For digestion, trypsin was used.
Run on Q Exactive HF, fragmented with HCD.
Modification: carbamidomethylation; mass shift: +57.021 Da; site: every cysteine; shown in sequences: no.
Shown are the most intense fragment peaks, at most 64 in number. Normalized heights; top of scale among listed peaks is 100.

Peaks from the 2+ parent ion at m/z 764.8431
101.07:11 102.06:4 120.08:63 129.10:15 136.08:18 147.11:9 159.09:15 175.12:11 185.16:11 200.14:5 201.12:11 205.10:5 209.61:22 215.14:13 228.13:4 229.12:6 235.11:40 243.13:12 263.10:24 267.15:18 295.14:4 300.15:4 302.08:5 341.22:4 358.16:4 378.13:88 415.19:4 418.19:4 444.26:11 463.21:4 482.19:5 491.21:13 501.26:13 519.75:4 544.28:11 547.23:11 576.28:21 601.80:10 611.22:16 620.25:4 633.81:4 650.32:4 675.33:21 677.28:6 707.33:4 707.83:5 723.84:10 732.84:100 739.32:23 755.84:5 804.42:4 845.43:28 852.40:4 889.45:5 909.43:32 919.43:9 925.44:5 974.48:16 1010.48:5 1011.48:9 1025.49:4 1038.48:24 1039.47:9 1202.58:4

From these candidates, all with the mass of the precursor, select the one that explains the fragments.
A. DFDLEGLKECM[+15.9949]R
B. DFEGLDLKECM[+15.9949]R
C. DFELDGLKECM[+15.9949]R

Answer: A

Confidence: almost certain, 99%
Peak labels: Imm-E = 102.06, Imm-F = 120.08, y1 = 175.12, int. DL-CO = 201.12, int. LE-CO = 215.14, int. DL = 229.12, a2 = 235.11, int. LE = 243.13, b2 = 263.10, int. LEG = 300.15, int. DLE = 358.16, b3 = 378.13, int. DLEG = 415.19, y6-NH3²⁺ = 418.19, y3 = 482.19, b4 = 491.21, y8²⁺ = 519.75, y9-CH4SO²⁺ = 544.28, y4-CH4SO = 547.23, y9²⁺ = 576.28, y10-CH4SO²⁺ = 601.80, y4 = 611.22, b5 = 620.25, y10²⁺ = 633.81, y11-CH4SO²⁺ = 675.33, b6 = 677.28, y11²⁺ = 707.33, precursor-CH4SO²⁺ = 732.84, y5 = 739.32, precursor-H2O²⁺ = 755.84, y7-CH4SO = 845.43, y6 = 852.40, y7 = 909.43, y8-CH4SO = 974.48, y8 = 1038.48, y10-CH4SO = 1202.58